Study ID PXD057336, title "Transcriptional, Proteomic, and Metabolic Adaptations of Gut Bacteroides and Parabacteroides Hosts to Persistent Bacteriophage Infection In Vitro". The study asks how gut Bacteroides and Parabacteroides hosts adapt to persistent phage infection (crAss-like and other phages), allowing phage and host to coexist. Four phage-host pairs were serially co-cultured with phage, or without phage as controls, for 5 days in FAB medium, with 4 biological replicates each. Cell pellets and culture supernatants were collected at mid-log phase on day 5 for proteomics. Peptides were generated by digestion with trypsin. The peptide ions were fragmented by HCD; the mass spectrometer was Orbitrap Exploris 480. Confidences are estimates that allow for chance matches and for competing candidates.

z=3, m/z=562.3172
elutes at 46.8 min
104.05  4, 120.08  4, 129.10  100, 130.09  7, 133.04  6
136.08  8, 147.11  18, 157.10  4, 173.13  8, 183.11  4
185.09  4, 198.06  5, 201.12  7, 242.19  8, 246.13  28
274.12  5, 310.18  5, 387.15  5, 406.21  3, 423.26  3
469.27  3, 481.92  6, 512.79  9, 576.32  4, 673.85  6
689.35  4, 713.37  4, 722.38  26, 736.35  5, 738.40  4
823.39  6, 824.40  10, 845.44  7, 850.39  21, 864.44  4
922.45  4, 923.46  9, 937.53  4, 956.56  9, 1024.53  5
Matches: {"LKPSSDTPTHVVLYK": "90%"}
Chemical formula: C77H125N19O23; Explained intensity: 53%; Cleavages seen: 6 of 14; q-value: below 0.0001; Residues whose order the peaks leave open: L1-K2, S4-T7, P8-V12
Fragment ions: 129.10 y1-H2O+ | 130.09 y1-NH3+ | 136.08 immonium Y | 147.11 y1+ | 242.19 b2+ | 310.18 y2+ | 387.15 internal PSSD | 423.26 y3+ | 481.92 y13+++ | 673.85 y12++ | 713.37 y13-H2O++ | 722.38 y13++ | 956.56 y8+
Looks chimeric with: C[Carbamidomethyl]INC[Carbamidomethyl]GLC[Carbamidomethyl]VK (2+), giving 274.12 b2+ | 406.21 y3+ | 576.32 y5+ | 736.35 y6+ | 850.39 y7+